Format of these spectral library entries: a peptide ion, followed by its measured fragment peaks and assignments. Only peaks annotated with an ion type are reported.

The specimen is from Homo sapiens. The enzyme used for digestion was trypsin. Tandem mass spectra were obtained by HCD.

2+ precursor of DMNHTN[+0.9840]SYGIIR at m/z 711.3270
(110.0712,100%) Imm-H
(136.0750,13%) Imm-Y
(175.1184,46%) y1+
(219.0785,28%) a2+
(224.1132,9%) internal-NH-CO
(239.1123,9%) internal-HT
(252.1072,20%) internal-NH
(271.1744,9%) y2-NH3+
(288.2011,15%) y2+
(458.3068,10%) y4+
(470.1802,34%) a4+
(498.1736,26%) b4+
(522.2660,37%) y9-H2O++
(531.2715,37%) y9++
(579.7784,14%) y10-NH3++
(588.2900,13%) y10++
(599.2224,18%) b5+
(621.3641,11%) y5+
(653.8073,11%) y11++
(702.3224,41%) p-H2O++
(702.8176,66%) p-NH3++
(708.4004,74%) y6+
(714.2462,10%) b6+
(823.4279,78%) y7+
(924.4734,81%) y8+
(1061.5360,15%) y9+
Confidence: high

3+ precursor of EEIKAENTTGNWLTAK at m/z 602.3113
(129.1031,19%) y1-H2O+
(130.0868,6%) y1-NH3+
(147.1138,10%) y1+
(159.0927,10%) Imm-W
(215.1402,5%) internal-LT
(218.1514,11%) y2+
(231.0990,4%) a2+
(241.0832,10%) b2-H2O+
(242.1877,3%) internal-IK
(259.0937,6%) b2+
(319.1999,27%) y3+
(329.1837,2%) internal-KAE
(354.1678,6%) b3-H2O+
(432.2850,19%) y4+
(553.3041,5%) b5-H2O+
(618.3645,18%) y5+
(682.3438,14%) b6-H2O+
(700.3490,2%) b6+
(732.4114,16%) y6+
(772.4048,5%) y7-NH3+
(789.4302,100%) y7+
(796.3898,13%) b7-H2O+
(890.4774,29%) y8+
(897.4455,5%) b8-H2O+
Confidence: high

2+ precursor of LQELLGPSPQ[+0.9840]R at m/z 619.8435
(143.1184,8%) internal-LG-CO
(171.1133,15%) internal-LG
(175.1195,8%) y1+
(214.1541,3%) a2+
(225.1240,15%) b2-NH3+
(242.1506,42%) b2+
(258.1096,8%) internal-QE
(354.1682,9%) b3-NH3+
(356.2189,5%) internal-ELL
(371.1936,38%) b3+
(384.1890,4%) y3-NH3+
(401.2156,6%) y3+
(456.2840,4%) a4+
(467.2527,6%) b4-NH3+
(484.2784,17%) b4+
(554.2960,3%) y10-H2O++
(585.3005,31%) y5+
(625.2971,4%) y6-NH3+
(642.3224,100%) y6+
(755.4065,46%) y7+
(868.4910,24%) y8+
(979.5291,3%) y9-H2O+
(997.5349,54%) y9+
Confidence: high